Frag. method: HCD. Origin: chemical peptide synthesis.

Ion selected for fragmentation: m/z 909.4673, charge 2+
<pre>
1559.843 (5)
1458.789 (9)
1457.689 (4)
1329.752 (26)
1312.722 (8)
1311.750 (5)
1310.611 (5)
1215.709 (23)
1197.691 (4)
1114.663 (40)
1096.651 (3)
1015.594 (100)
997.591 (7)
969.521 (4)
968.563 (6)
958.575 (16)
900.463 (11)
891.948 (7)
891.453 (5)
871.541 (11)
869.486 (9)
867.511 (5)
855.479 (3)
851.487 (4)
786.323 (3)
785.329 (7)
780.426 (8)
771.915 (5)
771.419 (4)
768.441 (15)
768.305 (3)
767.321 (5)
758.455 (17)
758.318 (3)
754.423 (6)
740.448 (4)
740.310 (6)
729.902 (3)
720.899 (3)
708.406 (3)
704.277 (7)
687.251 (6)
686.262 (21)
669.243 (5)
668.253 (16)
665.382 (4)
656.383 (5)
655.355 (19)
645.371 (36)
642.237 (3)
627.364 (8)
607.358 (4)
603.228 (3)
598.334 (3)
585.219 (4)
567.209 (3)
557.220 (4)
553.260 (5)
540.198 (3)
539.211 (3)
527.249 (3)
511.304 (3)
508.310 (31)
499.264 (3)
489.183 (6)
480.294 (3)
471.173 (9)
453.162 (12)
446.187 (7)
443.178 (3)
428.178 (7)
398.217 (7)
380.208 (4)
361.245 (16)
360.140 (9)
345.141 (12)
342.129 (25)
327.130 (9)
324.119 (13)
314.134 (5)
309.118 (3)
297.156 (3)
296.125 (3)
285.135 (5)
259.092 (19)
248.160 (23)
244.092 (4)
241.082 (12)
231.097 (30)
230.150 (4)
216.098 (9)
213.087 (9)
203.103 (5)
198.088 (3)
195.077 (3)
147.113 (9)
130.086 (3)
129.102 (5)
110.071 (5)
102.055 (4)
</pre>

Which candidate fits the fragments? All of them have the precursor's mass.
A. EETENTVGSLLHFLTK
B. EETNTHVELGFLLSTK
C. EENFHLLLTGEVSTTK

Answer: A

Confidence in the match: 99%
Assigned peaks:
a1 102.06
imm. H 110.07
y1-H2O 129.10
y1-NH3 130.09
y1 147.11
NT-H2O internal 198.09
NT internal 216.10
y2-H2O 230.15
a2 231.10
b2-H2O 241.08
EN internal 244.09
y2 248.16
b2 259.09
HF internal 285.14
TEN-H2O internal 327.13
b3-H2O 342.13
TEN internal 345.14
b3 360.14
y3 361.25
LHF internal 398.22
TENT internal 446.19
b4-H2O 471.17
b4 489.18
HFLT internal 499.26
y4 508.31
LLHF internal 511.30
b5-H2O 585.22
b5 603.23
y5-H2O 627.36
y5 645.37
y12^2+ 665.38
b6-H2O 686.26
b6-NH3 687.25
b6 704.28
y13-H2O^2+ 720.90
y13^2+ 729.90
y6-H2O 740.45
y6 758.46
y14-H2O^2+ 771.42
y14-NH3^2+ 771.92
y14^2+ 780.43
b7-H2O 785.33
y7 871.54
precursor-H2O^2+ 900.46
y8 958.58
y9-H2O 997.59
y9 1015.59
y10-H2O 1096.65
y10 1114.66
y11-H2O 1197.69
y11 1215.71
b12 1310.61
y12-H2O 1311.75
y12-NH3 1312.72
y12 1329.75
b13 1457.69
y13 1458.79
y14 1559.84